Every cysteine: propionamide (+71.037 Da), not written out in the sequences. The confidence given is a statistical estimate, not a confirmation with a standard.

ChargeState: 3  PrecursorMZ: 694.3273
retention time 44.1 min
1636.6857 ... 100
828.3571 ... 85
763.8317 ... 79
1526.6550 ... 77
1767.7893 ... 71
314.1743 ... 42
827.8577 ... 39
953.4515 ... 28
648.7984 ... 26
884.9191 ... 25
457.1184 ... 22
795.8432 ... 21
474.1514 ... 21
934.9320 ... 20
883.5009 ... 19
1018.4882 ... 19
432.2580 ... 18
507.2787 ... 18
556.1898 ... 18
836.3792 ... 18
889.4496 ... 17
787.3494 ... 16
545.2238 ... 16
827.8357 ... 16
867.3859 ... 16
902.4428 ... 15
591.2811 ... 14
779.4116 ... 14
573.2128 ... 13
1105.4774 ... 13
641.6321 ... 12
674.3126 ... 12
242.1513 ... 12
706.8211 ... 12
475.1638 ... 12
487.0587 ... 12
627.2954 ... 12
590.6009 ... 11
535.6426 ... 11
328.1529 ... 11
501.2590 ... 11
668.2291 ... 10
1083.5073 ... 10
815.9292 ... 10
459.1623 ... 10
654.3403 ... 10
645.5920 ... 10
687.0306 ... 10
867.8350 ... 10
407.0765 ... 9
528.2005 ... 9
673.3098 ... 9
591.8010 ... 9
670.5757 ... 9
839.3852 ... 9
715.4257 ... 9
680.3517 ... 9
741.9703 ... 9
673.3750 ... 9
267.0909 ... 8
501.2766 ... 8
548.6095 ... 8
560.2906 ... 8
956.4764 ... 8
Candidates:
- DVVIQDDDVECTM[Oxidation]VEKR 99%
Modified residues: oxidation on M13
Calculated mass: 2079.9453 Da
Mass error: +7.1 ppm
Share of listed intensity explained: 43%
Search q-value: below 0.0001
Observed mass: 2079.960 Da
Peaks accounted for: 1636.6857 y13-H2O | 763.8317 y12^2 | 1526.6550 y12 | 1767.7893 y14 | 314.1743 b3 | 827.8577 y13^2 | 953.4515 y7 | 648.7984 y10^2 | 474.1514 internal QDDD | 432.2580 y3 | 591.2811 y9^2 | 779.4116 y6 | 242.1513 internal IQ

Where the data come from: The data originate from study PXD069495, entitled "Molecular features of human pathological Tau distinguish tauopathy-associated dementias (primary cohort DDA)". The sample was sourced from Homo sapiens. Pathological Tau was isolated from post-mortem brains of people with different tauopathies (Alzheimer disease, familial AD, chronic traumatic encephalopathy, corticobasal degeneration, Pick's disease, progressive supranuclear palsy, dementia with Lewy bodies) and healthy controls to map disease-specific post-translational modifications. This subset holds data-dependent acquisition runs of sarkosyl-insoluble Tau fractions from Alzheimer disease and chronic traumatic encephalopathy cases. Sample conditions: material: cerebral cortex; clinical group: Alzheimer disease; extract: sarkosyl-insoluble fraction. The protease here was trypsin. Instrument | timsTOF Pro.